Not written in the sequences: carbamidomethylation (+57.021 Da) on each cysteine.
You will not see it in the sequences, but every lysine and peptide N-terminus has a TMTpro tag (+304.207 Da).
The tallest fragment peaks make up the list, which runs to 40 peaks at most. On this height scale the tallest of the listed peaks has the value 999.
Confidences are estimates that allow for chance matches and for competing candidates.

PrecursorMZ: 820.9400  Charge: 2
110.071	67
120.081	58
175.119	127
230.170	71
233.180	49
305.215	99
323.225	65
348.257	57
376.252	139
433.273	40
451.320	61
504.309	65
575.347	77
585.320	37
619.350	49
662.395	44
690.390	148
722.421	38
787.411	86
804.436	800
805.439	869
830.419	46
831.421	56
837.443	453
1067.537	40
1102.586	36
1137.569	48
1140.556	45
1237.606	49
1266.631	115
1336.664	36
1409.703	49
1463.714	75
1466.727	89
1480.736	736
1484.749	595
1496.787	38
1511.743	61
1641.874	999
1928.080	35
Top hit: AGAAFDPVSFAQR
How sure: 99%
Other possibilities: n/a
PTMs: only the fixed ones
Precursor error: +0.7 ppm
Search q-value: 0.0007
Fragment matches:
- imm F, 120.081
- y1, 175.119
- intact tag, 305.215
- a1, 348.257
- b1, 376.252
- b2, 433.273
- b3, 504.309
- b4, 575.347
- b5, 722.421
- y7-17, 787.411
- y7, 804.436
- b6, 837.443
- b9-18, 1102.586
- y10, 1137.569

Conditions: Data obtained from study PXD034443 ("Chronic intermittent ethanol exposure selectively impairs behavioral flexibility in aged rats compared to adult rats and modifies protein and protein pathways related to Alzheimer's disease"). The analysed material came from Rattus norvegicus. Sample details: material: hippocampus; time: aged (70 weeks old at start); tmt mix: ethanol gavage and water gavage rats; fraction: 6. The proteins had been digested by trypsin. Run on Q Exactive HF.